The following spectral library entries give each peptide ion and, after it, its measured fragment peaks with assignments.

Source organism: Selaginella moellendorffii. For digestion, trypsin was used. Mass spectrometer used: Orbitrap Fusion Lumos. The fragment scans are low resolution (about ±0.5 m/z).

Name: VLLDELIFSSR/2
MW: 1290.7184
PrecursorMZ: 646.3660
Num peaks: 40
439.97 16
496.38 41 y4+
547.64 15
557.58 13
567.48 13
570.48 19 b5+
572.22 22
586.49 14
593.29 17
606.77 13
609.55 15 y5+
610.55 13
627.04 18
627.65 26
628.48 100
631.47 14
633.07 12
634.18 27
635.04 20
637.73 43 prec-H2O++
638.73 15
683.63 31 b6+
692.17 14
702.31 13
722.66 27 y6+
726.05 28
735.18 16
754.27 13
770.06 18
778.58 21 b7-H2O+
789.93 14
796.68 44 b7+
799.45 17
851.82 18 y7+
852.99 20
859.82 15
943.79 16 b8+
966.61 21 y8+
967.80 12 y8+ 13C
1079.88 59 y9+
Est. probability: 99%

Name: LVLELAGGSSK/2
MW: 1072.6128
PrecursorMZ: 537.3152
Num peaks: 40
185.17 8
213.23 10 b2+
431.33 14 y9++
435.41 25 y5+
445.89 9
455.44 10 b4+
480.41 8
493.46 9
497.35 10
506.54 22 y6+
507.44 8 y6+ 13C
519.15 21
520.21 22
522.65 8
524.57 8
525.55 10
526.30 9
527.74 23
528.66 45 prec-H2O++
529.49 9
530.72 8
568.50 11 b5+
575.50 8
619.48 21 y7+
634.51 13
635.59 8
639.65 23 b6+
675.16 46
676.10 8
677.66 17
678.50 8
682.51 11
690.70 12
698.64 10
699.48 8
748.66 33 y8+
749.61 10 y8+ 13C
861.67 100 y9+
862.66 40 y9+ 13C
890.75 9
Est. probability: 99%

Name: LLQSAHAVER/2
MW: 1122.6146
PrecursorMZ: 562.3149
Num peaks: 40
440.59 78
441.33 21
449.46 47 y8++
474.42 24 y4+
505.95 51 y9++
518.60 25
519.55 13
528.44 15
530.51 12
543.46 17
544.55 35
545.56 14
546.38 14
548.23 31
549.21 35
550.33 35
551.21 28
552.11 36
553.15 100 prec-H2O++
553.86 62
554.72 82
555.56 54
595.36 15
599.77 12
611.50 53 y5+
612.51 21 y5+ 13C
651.63 13
667.70 14
673.34 12
682.61 31 y6+
692.73 12
705.92 16
761.85 23
762.65 13
769.56 78 y7+
770.49 27 y7+ 13C
880.69 13
897.61 53 y8+
898.70 25 y8+ 13C
949.79 12 b9+
Est. probability: 99%